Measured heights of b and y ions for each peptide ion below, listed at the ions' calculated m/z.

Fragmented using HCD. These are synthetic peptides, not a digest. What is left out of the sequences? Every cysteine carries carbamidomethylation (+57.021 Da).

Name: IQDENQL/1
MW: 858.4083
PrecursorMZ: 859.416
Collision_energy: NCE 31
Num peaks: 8
242.150 999 b2
260.160 180 y2
357.177 849 b3
374.203 180 y3
486.219 360 b4
503.246 60 y4
600.262 440 b5
728.321 250 b6

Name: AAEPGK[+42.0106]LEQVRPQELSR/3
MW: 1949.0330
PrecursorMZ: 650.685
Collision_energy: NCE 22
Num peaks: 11
143.081 125 b2
272.124 125 b3
443.249 28 y7^2+
556.812 28 y9^2+
596.304 14 b6
621.333 69 y10^2+
677.875 125 y11^2+
762.928 14 y12^2+
791.439 55 y13^2+
839.965 999 y14^2+
904.487 83 y15^2+

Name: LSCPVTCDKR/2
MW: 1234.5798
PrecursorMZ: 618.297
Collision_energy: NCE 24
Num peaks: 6
303.214 250 y2
438.224 250 y7^2+
518.239 999 y8^2+
561.755 250 y9^2+
679.319 250 y5
875.440 999 y7

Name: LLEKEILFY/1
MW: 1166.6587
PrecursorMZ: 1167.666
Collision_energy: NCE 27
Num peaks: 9
227.175 80 b2
329.150 10 y2
356.218 190 b3
484.313 300 b4
613.356 759 b5
726.440 999 b6
812.455 100 y6
839.524 899 b7
986.592 779 b8

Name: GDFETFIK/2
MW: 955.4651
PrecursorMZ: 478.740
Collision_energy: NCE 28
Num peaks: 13
147.113 380 y1
173.056 390 b2
260.197 190 y2
320.124 100 b3
392.716 719 y6^2+
407.265 160 y3
449.167 30 b4
450.229 20 y7^2+
508.313 919 y4
550.214 20 b5
637.356 959 y5
697.283 30 b6
784.424 999 y6

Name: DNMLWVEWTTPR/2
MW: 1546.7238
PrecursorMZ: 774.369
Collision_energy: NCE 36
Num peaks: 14
175.119 60 y1
230.077 999 b2
272.172 180 y2
361.118 360 b3
373.219 100 y3
474.202 60 b4
474.267 70 y4
660.346 230 y5
759.349 10 b6
789.389 300 y6
888.457 440 y7
1074.537 599 y8
1187.621 150 y9
1318.661 20 y10

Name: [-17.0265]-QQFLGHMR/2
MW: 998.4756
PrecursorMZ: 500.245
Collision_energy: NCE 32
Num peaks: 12
175.119 90 y1
240.098 210 b2
250.624 40 y4^2+
306.159 110 y2
307.166 80 y5^2+
380.700 70 y6^2+
387.166 210 b3
443.218 110 y3
500.240 999 y4
613.324 230 y5
694.331 20 b6
760.392 130 y6

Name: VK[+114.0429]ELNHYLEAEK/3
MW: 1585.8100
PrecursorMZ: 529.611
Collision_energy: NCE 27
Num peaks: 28
147.113 340 y1
276.155 60 y2
342.214 130 b2
347.193 210 y3
376.695 30 y6^2+
418.225 490 b6^2+
445.224 240 y7^2+
471.256 90 b3
476.235 170 y4
499.756 270 b7^2+
502.246 110 y8^2+
556.298 130 b8^2+
558.788 190 y9^2+
584.340 40 b4
589.319 609 y5
620.820 230 b9^2+
623.309 999 y10^2+
656.338 290 b10^2+
698.383 220 b5
720.859 170 b11^2+
744.378 879 y11^2+
752.383 619 y6
835.442 90 b6
889.441 80 y7
998.505 40 b7
1003.484 50 y8
1111.589 20 b8
1116.568 40 y9

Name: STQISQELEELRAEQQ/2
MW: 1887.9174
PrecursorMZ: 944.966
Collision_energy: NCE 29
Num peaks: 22
147.076 759 y1
189.087 100 b2
275.135 190 y2
317.146 789 b3
430.230 400 b4
475.215 70 y4
517.262 140 b5
558.288 80 y9^2+
631.316 450 y5
645.320 70 b6
744.400 360 y6
774.363 120 b7
873.442 390 y7
887.447 70 b8
1002.485 509 y8
1115.569 539 y9
1244.612 460 y10
1372.670 270 y11
1414.717 140 b12
1459.702 999 y12
1572.786 230 y13
1614.797 200 b14

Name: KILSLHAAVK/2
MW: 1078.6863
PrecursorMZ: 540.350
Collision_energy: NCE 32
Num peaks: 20
147.113 328 y1
242.186 119 b2
246.181 104 y2
317.218 75 y3
346.726 60 b6^2+
355.270 60 b3
382.245 134 b7^2+
388.255 89 y4
417.763 194 b8^2+
419.761 60 y8^2+
467.298 45 b9^2+
476.303 45 y9^2+
525.314 179 y5
638.398 89 y6
725.430 388 y7
763.482 30 b7
834.520 89 b8
838.515 999 y8
933.588 89 b9
951.599 313 y9

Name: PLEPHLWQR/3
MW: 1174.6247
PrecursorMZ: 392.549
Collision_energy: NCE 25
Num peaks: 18
175.119 50 y1
211.144 140 b2
287.653 220 b5^2+
301.674 50 y4^2+
303.178 100 y2
340.187 140 b3
344.195 30 b6^2+
370.204 310 y5^2+
418.730 999 y6^2+
437.239 40 b4
483.251 70 y7^2+
489.257 490 y3
539.793 220 y8^2+
574.298 130 b5
602.341 430 y4
687.382 10 b6
739.400 70 y5
836.453 160 y6